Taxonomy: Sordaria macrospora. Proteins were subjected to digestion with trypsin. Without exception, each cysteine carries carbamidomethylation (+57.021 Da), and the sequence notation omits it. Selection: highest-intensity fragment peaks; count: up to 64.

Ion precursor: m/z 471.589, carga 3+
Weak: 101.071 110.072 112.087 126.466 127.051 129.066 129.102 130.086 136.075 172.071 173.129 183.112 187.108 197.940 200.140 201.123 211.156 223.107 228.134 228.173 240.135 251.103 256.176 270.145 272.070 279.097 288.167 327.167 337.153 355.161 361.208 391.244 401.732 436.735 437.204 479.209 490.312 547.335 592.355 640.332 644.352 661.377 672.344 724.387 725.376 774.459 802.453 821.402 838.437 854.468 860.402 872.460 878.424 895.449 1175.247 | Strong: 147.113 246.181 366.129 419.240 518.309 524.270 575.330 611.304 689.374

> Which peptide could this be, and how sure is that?
RVYVGNLSYDVK (prob. 0.99)

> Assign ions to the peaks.
y1 = 147.113, y2 = 246.181, y3 = 361.208, y4 = 524.270, y5 = 611.304, y6 = 724.387, y7 = 838.437, y8 = 895.449, b2 = 256.176, b3 = 419.240, b4 = 518.309, b5 = 575.330, b5(2+) = 288.167, b6 = 689.374, b7 = 802.453, b7(2+) = 401.732, y1-H2O = 129.102, y1-NH3 = 130.086, y2-H2O = 228.173, y7-NH3 = 821.402, y8-NH3 = 878.424, b6-NH3 = 672.344, b8-NH3 = 872.460, b8-NH3(2+) = 436.735, a3 = 391.244, a4 = 490.312, a5 = 547.335, a6 = 661.377, a7 = 774.459, int(GN) = 172.071, int(LS-CO) = 173.129, int(LS-H2O) = 183.112, int(NL-CO) = 200.140, int(LS) = 201.123, int(SY-CO) = 223.107, int(NL) = 228.134, int(SY) = 251.103, int(YD) = 279.097, int(SYD) = 366.129, imm R-NH3 = 112.087, imm Y = 136.075

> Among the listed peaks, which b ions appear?
b2, b3, b4, b5, b6 and b7.